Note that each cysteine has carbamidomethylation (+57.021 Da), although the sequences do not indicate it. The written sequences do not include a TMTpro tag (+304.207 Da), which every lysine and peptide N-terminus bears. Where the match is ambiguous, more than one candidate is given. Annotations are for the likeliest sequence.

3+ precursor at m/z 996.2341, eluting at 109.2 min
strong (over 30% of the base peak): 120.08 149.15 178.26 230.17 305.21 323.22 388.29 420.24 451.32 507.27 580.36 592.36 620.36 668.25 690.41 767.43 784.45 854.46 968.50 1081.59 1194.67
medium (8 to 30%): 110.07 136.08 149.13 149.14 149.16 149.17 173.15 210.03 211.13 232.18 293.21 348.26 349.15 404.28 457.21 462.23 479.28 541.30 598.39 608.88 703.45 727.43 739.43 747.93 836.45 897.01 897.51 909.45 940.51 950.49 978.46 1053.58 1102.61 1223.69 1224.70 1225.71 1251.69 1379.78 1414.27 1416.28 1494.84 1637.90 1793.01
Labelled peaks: y1 +K = 451.32, y2 +E = 580.36, y3 +F = 727.43, y4 +G = 784.45, y5^2 +K = 608.88, y6^2 +Y = 690.41, y7 +D = 1494.84, y7^2 = 747.93, y10 +GQL = 1793.01, y10^2 = 897.01, b1 +D = 420.24, b2 +S = 507.27, b3 +I = 620.36, b4 +F = 767.43, b5 +S = 854.46, b6 +N = 968.50, b7 +L = 1081.59, b8 +I = 1194.67, b9 +G = 1251.69, b5-H2O = 836.45, b6-H2O = 950.49, a2 = 479.28, a3 = 592.36, a4 = 739.43, a6 = 940.51, a7 = 1053.58, a9 = 1223.69, internal-FSN = 349.15, internal-IFSN = 462.23, imm. F = 120.08, imm. Y = 136.08, whole tag = 305.21, y10^2 13C = 897.51
Proposed sequence: DSIFSNLIGQLDYKGFEK
Confidence: 99%
Mods: only the fixed ones
Elemental formula: C119[13C]21H219N25[15N]6O39
Precursor error: +5.7 ppm
Bond coverage: 16 of 17
Species: Mus musculus
Measured neutral mass: 2985.680 Da
Residues the ladder does not order: Q10-L11

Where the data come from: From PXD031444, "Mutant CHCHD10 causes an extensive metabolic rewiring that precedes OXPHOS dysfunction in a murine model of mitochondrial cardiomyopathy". organism=Mus musculus. The sample: material: heart. Digestion: trypsin. How were the spectra acquired? On Orbitrap Fusion Lumos, using HCD.